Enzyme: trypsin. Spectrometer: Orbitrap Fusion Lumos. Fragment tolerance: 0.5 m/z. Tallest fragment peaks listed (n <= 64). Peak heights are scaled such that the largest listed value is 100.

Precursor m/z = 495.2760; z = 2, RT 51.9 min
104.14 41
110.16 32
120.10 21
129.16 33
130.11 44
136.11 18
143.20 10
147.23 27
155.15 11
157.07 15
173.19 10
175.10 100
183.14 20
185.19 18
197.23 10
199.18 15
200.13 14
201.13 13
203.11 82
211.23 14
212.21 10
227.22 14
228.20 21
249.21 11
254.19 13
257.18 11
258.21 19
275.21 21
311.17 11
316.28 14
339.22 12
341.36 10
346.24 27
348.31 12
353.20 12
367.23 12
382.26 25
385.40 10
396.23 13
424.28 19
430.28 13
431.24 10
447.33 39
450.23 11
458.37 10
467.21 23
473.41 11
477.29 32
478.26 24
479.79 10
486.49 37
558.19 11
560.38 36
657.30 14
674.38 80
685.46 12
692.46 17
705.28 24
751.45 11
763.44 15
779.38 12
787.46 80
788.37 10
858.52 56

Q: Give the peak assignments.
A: 147.23 = y1, 275.21 = y2, 346.24 = y3, 447.33 = y4, 560.38 = y5, 674.38 = y6, 787.46 = y7, 858.52 = y8, 203.11 = b2, 316.28 = b3, 430.28 = b4, 129.16 = y1-H2O, 130.11 = y1-NH3, 257.18 = y2-H2O, 258.21 = y2-NH3, 185.19 = b2-H2O, 175.10 = a2, 486.49 = p-H2O^2, 788.37 = y7 M+1

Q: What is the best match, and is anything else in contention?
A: MALNLTAQK
Certainty: 99%

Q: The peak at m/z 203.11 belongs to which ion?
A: The m/z 203.11 peak is b2, meaning the first 2 residues (MA), charge 1+.